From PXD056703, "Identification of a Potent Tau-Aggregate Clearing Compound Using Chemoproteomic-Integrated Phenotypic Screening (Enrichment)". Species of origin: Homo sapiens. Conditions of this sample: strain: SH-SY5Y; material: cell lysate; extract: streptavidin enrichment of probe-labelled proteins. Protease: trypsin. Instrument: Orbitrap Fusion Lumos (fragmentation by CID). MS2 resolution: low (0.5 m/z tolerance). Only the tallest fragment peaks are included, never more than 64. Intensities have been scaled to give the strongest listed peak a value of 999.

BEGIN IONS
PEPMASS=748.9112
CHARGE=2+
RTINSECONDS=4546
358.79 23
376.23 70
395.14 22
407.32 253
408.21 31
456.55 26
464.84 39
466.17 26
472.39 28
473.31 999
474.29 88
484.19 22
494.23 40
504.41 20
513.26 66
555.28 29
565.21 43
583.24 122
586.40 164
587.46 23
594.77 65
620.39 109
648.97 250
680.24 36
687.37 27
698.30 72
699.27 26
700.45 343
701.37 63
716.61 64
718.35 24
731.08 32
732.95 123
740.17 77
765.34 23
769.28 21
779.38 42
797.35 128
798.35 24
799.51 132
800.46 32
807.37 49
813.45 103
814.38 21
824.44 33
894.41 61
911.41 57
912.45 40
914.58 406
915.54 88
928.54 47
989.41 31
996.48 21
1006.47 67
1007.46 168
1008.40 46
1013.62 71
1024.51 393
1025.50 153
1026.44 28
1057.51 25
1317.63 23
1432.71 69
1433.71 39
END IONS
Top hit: AEGPEVDVNLPK(+229.16) - secure
Mods: a TMT 6/10/11-plex tag on K12
Calculated mass: 1495.8085 Da
Precursor mass error: -0.4 ppm
Intensity explained: 75%
Backbone bonds with an ion: 9 of 11
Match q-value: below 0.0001
From protein: Neuroblast differentiation-associated protein AHNAK (AHNAK, Q09666)
Species: Homo sapiens
Precursor neutral mass: 1495.808 Da
Stretches of unproven order: A1-E2, P4-E5
Identified fragments: y(1) (376.23) | b(5)-H2O (466.17) | y(2) (473.31) | y(2) 13C (474.29) | b(5) (484.19) | a(6) (555.28) | b(6)-H2O (565.21) | b(6) (583.24) | y(3) (586.40) | y(3) 13C (587.46) | y(9)^2 (620.39) | y(10)^2 (648.97) | b(7)-H2O (680.24) | b(7) (698.30) | b(7) 13C (699.27) | y(4) (700.45) | y(4) 13C (701.37) | b(8)-H2O (779.38) | b(8) (797.35) | b(8) 13C (798.35) | y(5) (799.51) | y(5) 13C (800.46) | b(9)-NH3 (894.41) | b(9) (911.41) | b(9) 13C (912.45) | y(6) (914.58) | y(6) 13C (915.54) | b(10)-H2O (1006.47) | b(10)-NH3 (1007.46) | b(10)-NH3 13C (1008.40) | y(7) (1013.62) | b(10) (1024.51) | b(10) 13C (1025.50)